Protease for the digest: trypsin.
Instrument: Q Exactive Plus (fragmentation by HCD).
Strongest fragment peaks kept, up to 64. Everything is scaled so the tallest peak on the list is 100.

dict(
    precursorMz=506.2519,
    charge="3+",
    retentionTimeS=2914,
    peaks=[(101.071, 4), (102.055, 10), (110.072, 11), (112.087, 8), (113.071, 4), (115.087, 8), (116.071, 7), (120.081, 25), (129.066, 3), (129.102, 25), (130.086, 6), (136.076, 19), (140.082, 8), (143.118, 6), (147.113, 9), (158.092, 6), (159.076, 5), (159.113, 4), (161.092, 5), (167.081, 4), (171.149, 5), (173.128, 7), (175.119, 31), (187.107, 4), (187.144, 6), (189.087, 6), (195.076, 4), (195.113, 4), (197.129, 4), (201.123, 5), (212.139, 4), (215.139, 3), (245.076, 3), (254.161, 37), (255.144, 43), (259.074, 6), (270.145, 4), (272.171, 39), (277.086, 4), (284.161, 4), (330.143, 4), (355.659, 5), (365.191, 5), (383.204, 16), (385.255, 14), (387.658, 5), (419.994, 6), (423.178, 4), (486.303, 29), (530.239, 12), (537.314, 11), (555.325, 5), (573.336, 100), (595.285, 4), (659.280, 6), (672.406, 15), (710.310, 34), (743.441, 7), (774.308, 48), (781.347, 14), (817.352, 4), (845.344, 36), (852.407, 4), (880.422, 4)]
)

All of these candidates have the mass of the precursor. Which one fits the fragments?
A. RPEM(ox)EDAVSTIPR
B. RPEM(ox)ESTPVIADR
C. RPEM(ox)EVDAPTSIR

(A)
Count the b and y ions that match: 16 for A, 7 for B and 7 for C.

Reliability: 0.99
Fragment matches: {"y1": 175.119, "y2": 272.171, "y3": 385.255, "y4": 486.303, "y5": 573.336, "y6": 672.406, "y7": 743.441, "b2": 254.161, "b3": 383.204, "b4": 530.239, "b5": 659.280, "b5(2+)": 330.143, "b6": 774.308, "b6(2+)": 387.658, "b7": 845.344, "b7(2+)": 423.178, "y1-NH3": 158.092, "y2-NH3": 255.144, "y5-H2O": 555.325, "b3-H2O": 365.191, "b5-CH4SO": 595.285, "b6-CH4SO": 710.310, "b7-CH4SO": 781.347, "a7": 817.352, "int. VS-CO": 159.113, "int. ST-CO": 161.092, "int. VS": 187.107, "int. TI-CO": 187.144, "int. ST": 189.087, "int. TI-H2O": 197.129, "int. TI": 215.139, "int. ED": 245.076, "int. EM(ox)-H2O": 259.074, "int. EM(ox)": 277.086, "E immonium": 102.055, "R-NH3 immonium": 112.087}